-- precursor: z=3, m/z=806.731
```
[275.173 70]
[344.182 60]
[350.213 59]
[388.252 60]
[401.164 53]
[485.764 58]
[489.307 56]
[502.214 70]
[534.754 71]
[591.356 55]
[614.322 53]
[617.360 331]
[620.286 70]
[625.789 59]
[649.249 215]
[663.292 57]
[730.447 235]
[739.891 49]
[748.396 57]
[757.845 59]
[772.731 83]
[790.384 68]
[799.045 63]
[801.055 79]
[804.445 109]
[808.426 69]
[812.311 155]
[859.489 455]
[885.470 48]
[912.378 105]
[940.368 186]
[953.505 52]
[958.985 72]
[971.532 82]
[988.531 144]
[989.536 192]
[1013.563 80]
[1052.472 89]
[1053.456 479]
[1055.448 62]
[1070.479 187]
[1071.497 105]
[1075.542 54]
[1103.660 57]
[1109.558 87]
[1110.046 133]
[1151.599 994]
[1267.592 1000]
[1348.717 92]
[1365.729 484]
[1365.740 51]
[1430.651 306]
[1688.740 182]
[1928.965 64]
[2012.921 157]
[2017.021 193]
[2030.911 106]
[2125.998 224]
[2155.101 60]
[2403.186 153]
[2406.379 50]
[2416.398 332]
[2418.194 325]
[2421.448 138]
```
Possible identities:
1. AEAETM[+15.9949]YQIK[+86.0368]YEELQTLAGK [90%]
Modifications: oxidation on M6 and hydroxyisobutyrylation on K10
Formula: C106H168N24O38S
Matched intensity: 66%
Order not fixed by the main ion series: A1-E2, A3-E4, A18-K20
Identified fragments: y3 = 275.173; y4 = 388.252; b4 = 401.164; y9-H2O++ = 485.764; y5 = 489.307; b5 = 502.214; y6 = 617.360; b10-NH3++ = 625.789; b6 = 649.249; y7 = 730.447; p-NH3+++ = 801.055; b7 = 812.311; y8 = 859.489; y14++ = 885.470; a8 = 912.378; b8 = 940.368; y15++ = 958.985; y9 = 988.531; b9 = 1053.456; y18++ = 1109.558; y10 = 1151.599; b10 = 1267.592; y11-NH3 = 1348.717; y11 = 1365.729; b11 = 1430.651; b13 = 1688.740; b16-H2O = 2012.921; b16 = 2030.911; b17-H2O = 2125.998

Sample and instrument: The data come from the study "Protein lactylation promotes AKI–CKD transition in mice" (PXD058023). Sample: Mus musculus. The proteins had been digested by trypsin. Note that the instrument was timsTOF Pro. Multiply charged fragments may be listed at their singly charged m/z, since the data were charge-deconvoluted.